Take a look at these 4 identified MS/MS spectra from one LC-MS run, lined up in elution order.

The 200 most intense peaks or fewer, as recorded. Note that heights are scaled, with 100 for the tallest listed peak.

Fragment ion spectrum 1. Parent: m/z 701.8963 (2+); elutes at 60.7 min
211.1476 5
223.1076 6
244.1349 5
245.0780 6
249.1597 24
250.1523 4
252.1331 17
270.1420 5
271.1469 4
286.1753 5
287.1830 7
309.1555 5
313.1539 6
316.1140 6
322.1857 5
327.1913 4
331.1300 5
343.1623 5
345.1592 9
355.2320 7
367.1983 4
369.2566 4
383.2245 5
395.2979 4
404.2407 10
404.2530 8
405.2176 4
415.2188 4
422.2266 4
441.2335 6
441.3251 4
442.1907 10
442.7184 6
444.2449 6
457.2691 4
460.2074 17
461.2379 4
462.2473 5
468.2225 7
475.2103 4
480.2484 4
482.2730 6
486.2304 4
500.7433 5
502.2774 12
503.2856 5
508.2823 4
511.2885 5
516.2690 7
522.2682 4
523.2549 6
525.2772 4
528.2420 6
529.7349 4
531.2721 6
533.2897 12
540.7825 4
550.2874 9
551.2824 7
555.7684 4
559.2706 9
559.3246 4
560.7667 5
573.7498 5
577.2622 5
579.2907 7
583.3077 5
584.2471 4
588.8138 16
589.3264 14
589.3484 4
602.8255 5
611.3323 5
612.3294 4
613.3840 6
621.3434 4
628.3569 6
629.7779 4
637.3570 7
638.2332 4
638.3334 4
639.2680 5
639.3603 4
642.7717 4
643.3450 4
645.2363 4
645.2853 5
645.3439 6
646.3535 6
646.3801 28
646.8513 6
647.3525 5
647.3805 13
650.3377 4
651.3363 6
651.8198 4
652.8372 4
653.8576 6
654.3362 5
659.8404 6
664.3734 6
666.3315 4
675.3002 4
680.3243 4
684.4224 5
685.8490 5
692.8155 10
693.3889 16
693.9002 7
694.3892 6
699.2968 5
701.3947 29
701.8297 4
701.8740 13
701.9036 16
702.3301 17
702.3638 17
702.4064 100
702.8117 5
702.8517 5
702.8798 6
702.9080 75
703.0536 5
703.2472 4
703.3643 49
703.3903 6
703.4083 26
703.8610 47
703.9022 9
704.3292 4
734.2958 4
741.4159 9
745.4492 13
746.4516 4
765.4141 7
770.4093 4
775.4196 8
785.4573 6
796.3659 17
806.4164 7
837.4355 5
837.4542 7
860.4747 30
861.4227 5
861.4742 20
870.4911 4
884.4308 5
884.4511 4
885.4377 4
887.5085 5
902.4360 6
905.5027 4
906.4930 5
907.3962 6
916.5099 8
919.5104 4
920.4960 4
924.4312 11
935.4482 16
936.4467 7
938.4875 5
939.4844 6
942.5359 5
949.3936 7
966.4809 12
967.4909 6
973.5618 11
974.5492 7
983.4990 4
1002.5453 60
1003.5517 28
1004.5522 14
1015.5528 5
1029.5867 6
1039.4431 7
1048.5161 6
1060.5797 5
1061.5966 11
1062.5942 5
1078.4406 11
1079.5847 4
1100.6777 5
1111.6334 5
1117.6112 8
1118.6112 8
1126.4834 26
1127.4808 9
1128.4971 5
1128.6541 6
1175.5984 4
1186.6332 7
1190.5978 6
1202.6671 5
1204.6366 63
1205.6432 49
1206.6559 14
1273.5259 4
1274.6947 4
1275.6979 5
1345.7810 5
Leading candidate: VVSGSLDVLETVGK
How sure: confident
Peaks accounted for:
286.1753: b3
404.2530: y4
415.2188: SLDV internal
422.2266: y8-NH3 2+
516.2690: y5-NH3
533.2897: y5
602.8255: y12 2+
628.3569: y6-H2O
643.3450: y13-H2O 2+
646.3801: y6
647.3805: y6 isotope
693.3889: parent-NH3 2+
745.4492: y7
746.4516: y7 isotope
860.4747: y8
861.4742: y8 isotope
870.4911: b9
973.5618: y9
1060.5797: y10
1117.6112: y11
1118.6112: y11 isotope
1186.6332: y12-H2O
1204.6366: y12
1205.6432: y12 isotope
1206.6559: y12 2nd isotope

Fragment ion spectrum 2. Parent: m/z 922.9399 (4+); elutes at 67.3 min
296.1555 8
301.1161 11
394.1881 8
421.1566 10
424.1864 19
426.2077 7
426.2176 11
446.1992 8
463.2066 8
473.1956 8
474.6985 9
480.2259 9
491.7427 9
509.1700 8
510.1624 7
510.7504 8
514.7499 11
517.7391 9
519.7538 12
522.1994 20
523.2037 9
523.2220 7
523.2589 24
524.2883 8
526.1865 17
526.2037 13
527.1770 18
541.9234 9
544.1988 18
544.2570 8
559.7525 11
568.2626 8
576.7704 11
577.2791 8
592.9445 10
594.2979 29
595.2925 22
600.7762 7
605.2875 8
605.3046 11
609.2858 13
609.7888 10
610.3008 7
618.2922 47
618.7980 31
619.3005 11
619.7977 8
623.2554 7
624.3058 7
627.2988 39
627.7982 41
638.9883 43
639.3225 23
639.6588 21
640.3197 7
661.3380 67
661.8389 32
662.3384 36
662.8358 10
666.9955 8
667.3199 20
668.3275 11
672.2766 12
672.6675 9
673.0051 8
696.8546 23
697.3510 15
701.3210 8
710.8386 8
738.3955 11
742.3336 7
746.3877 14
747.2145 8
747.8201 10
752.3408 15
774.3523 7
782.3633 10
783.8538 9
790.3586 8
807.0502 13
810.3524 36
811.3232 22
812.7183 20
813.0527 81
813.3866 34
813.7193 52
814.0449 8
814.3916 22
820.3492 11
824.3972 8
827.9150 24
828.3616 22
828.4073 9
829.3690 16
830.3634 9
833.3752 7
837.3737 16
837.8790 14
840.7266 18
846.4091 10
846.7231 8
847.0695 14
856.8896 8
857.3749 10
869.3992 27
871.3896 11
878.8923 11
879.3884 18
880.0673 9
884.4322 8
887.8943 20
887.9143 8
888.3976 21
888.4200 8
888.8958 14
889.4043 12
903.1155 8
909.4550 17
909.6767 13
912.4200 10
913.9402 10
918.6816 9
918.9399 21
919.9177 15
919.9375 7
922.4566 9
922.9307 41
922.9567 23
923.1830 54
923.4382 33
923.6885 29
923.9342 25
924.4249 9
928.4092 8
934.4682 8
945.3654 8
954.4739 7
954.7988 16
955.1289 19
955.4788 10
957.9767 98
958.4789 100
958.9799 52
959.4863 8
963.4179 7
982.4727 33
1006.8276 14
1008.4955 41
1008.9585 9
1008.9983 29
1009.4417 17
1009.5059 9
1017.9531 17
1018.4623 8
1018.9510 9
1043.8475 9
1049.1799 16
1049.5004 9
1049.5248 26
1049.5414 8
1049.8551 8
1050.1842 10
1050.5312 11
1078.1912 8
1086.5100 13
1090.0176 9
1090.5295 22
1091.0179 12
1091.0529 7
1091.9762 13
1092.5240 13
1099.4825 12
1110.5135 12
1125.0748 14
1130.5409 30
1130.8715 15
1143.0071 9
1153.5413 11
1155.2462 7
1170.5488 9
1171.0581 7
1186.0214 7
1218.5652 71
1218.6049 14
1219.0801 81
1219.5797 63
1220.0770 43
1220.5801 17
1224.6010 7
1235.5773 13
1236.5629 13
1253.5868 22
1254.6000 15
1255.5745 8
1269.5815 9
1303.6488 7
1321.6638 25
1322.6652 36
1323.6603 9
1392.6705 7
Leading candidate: EGNNEQRPLNTPC(cam)YTPYYVAPEILSNDKYDK
How sure: confident
Peaks accounted for:
301.1161: b3
421.1566: PC(cam)Y internal
424.1864: PYY internal
463.2066: b8 2+
491.7427: y8 2+
510.7504: b9-H2O 2+
519.7538: b9 2+
522.1994: TPC(cam)Y internal
523.2037: TPC(cam)Y internal isotope
523.2589: PYYV internal
526.1865: b5-H2O
527.1770: b5-NH3
544.1988: b5
568.2626: b10-NH3 2+
576.7704: b10 2+
618.2922: b11-H2O 2+
618.7980: b11-H2O 2+ isotope
619.3005: b11-H2O 2+ 2nd isotope
619.7977: b11-H2O 2+ 3rd isotope
627.2988: b11 2+
627.7982: b11 2+ isotope
638.9883: y16 3+
639.3225: y16 3+ isotope
639.6588: y16 3+ 2nd isotope
661.3380: y11 2+
661.8389: y11 2+ isotope
662.3384: y11 2+ 2nd isotope
662.8358: y11 2+ 3rd isotope
667.3199: b12-NH3 2+
672.6675: y17 3+
673.0051: y17 3+ isotope
696.8546: y12 2+
697.3510: y12 2+ isotope
746.3877: y13 2+
782.3633: y6
810.3524: b7-H2O
811.3232: b7-NH3
812.7183: y20 3+
827.9150: y14 2+
828.3616: b7
829.3690: b7 isotope
837.3737: b14 2+
837.8790: b14 2+ isotope
846.4091: y21 3+
869.3992: y7
878.8923: b15-H2O 2+
879.3884: b15-NH3 2+
884.4322: y22 3+
887.8943: b15 2+
888.3976: b15 2+ isotope
888.8958: b15 2+ 2nd isotope
889.4043: b15 2+ 3rd isotope
909.4550: y15 2+
918.6816: parent-NH3 4+
918.9399: parent-NH3 4+ isotope
922.9307: parent 4+
923.1830: parent 4+ isotope
923.4382: parent 4+ 2nd isotope
923.6885: parent 4+ 3rd isotope
954.4739: y24 3+
957.9767: y16 2+
958.4789: y16 2+ isotope
958.9799: y16 2+ 2nd isotope
959.4863: y16 2+ 3rd isotope
982.4727: y8
1008.4955: y17 2+
1008.9585: b17-H2O 2+
1008.9983: y17 2+ isotope
1009.4417: b17-NH3 2+
1009.5059: y17 2+ 2nd isotope
1017.9531: b17 2+
1018.4623: b17 2+ isotope
1049.1799: y26 3+
1090.0176: y18 2+
1099.4825: b18 2+
1218.5652: y20 2+
1224.6010: y10
1235.5773: b11-H2O
1236.5629: b11-NH3
1253.5868: b11
1254.6000: b11 isotope
1303.6488: y11-H2O
1321.6638: y11
1322.6652: y11 isotope
1323.6603: y11 2nd isotope

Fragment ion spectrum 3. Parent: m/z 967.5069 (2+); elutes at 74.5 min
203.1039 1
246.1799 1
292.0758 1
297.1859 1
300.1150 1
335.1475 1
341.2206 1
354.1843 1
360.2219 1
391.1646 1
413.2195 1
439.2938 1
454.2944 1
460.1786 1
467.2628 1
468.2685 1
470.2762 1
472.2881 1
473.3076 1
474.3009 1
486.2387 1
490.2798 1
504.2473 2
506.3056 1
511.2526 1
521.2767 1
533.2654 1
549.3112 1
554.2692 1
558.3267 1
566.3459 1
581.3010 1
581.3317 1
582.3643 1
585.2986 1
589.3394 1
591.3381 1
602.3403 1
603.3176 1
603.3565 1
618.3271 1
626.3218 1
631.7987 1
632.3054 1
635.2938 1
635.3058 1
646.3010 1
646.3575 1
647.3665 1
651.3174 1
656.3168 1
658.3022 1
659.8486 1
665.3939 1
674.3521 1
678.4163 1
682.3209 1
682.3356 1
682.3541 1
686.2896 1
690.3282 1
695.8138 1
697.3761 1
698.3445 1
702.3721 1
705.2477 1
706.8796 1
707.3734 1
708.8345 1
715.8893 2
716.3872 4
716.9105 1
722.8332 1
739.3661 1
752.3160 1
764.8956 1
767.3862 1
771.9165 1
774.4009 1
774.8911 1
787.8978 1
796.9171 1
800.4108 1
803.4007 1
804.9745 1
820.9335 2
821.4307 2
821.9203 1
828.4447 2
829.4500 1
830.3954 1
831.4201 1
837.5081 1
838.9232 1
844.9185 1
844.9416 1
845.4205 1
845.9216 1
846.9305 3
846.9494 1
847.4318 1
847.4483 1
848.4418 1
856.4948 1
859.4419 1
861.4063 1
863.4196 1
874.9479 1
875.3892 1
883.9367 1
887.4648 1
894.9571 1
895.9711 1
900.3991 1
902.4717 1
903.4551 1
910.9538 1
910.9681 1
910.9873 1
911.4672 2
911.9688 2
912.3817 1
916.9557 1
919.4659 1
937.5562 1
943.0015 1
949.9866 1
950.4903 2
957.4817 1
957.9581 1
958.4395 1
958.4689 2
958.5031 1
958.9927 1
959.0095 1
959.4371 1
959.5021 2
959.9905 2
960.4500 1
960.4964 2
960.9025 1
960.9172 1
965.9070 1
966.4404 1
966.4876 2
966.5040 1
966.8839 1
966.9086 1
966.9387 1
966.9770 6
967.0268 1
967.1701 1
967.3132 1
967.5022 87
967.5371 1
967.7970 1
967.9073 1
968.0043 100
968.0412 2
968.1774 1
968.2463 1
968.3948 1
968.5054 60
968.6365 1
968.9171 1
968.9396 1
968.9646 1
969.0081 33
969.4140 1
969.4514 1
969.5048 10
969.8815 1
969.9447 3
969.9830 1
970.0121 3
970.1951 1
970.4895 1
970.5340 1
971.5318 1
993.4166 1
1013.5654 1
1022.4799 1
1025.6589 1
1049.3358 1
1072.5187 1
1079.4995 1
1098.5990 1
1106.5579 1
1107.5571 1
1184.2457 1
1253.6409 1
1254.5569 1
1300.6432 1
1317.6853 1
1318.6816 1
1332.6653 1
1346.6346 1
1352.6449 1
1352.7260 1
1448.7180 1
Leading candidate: IQFDIGEFRPEELNVK
How sure: confident
Peaks accounted for:
246.1799: y2
360.2219: y3
391.1646: QFD internal
473.3076: y4
486.2387: b4-H2O
504.2473: b4
602.3403: y5
646.3575: a6
674.3521: b6
706.8796: y12-H2O 2+
707.3734: y12-NH3 2+
715.8893: y12 2+
722.8332: b12-NH3 2+
764.8956: y13-NH3 2+
787.8978: b13 2+
803.4007: b7
828.4447: y7
829.4500: y7 isotope
844.9185: b14 2+
845.4205: b14 2+ isotope
845.9216: b14 2+ 2nd isotope
846.9305: y14 2+
847.4318: y14 2+ isotope
910.9681: y15 2+
911.4672: y15 2+ isotope
911.9688: y15 2+ 2nd isotope
958.5031: parent-H2O 2+
958.9927: parent-NH3 2+
959.0095: parent-H2O 2+ isotope
967.5022: parent 2+
1106.5579: b9
1107.5571: b9 isotope
1300.6432: y11-NH3
1317.6853: y11
1332.6653: b11

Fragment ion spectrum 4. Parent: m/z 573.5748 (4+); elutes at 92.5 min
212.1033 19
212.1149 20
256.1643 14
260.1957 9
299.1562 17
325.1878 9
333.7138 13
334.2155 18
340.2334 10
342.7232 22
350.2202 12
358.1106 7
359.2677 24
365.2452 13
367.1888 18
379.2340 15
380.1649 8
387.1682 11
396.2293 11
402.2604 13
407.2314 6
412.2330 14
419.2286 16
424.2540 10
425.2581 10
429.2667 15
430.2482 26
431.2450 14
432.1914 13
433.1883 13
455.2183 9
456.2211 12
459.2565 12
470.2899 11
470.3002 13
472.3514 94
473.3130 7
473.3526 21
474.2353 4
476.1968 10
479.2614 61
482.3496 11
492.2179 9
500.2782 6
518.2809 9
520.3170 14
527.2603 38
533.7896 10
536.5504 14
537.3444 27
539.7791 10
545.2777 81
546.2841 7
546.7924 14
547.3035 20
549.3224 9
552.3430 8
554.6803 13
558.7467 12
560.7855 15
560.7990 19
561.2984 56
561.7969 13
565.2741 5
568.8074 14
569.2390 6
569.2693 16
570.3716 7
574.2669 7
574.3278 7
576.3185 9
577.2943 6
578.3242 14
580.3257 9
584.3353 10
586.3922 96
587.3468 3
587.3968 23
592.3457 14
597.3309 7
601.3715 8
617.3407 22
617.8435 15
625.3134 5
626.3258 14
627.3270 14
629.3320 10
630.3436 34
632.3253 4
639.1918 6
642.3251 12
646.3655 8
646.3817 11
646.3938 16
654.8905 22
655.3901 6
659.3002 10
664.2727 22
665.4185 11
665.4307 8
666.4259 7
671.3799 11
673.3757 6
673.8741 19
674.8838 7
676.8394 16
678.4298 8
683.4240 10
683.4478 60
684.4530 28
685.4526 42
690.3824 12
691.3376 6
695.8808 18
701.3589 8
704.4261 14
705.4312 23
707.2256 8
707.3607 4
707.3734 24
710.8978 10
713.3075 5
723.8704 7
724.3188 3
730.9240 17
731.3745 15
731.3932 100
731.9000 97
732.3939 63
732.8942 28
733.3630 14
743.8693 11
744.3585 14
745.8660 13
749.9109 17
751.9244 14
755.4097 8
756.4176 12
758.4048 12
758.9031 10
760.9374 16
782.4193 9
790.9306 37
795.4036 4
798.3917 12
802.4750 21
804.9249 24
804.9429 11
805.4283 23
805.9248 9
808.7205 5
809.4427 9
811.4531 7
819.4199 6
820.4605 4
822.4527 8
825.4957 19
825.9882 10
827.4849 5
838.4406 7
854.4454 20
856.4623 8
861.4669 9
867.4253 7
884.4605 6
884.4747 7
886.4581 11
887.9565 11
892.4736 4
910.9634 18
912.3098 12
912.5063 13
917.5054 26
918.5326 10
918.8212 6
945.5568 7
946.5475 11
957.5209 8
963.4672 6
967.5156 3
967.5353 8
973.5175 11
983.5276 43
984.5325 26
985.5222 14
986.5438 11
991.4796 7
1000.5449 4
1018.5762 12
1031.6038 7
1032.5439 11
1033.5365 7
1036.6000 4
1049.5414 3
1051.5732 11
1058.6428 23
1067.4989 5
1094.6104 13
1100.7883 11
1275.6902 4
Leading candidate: KGMLDPLEVHLLDFPNIVIK
How sure: confident
Peaks accounted for:
260.1957: y2
299.1562: b3-H2O
325.1878: PNI internal
333.7138: y6-NH3 2+
350.2202: VHL internal
359.2677: y3
412.2330: b4-H2O
424.2540: PNIV internal
430.2482: b4
455.2183: DPLE internal
472.3514: y4
473.3526: y4 isotope
479.2614: LEVH internal
527.2603: b5-H2O
537.3444: PNIVI internal
545.2777: b5
546.2841: b5 isotope
560.7990: b10 2+
576.3185: PLEVH internal
586.3922: y5
587.3968: y5 isotope
617.3407: b11 2+
617.8435: b11 2+ isotope
625.3134: b6-NH3
642.3251: b6
646.3817: y11-NH3 2+
654.8905: y11 2+
655.3901: y11 2+ isotope
673.8741: b12 2+
683.4478: y6
684.4530: y6 isotope
704.4261: y12 2+
731.3932: b13 2+
731.9000: b13 2+ isotope
755.4097: b7
804.9249: b14 2+
805.4283: b14 2+ isotope
805.9248: b14 2+ 2nd isotope
825.4957: y14 2+
856.4623: a8
867.4253: b8-NH3
884.4605: b8
945.5568: y8
983.5276: b9
984.5325: b9 isotope
1058.6428: y9

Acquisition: Taxon: Adineta vaga. Conditions of this sample: material: whole animal soluble protein extract. Digestion: trypsin. Mass spectrometer used: timsTOF Pro.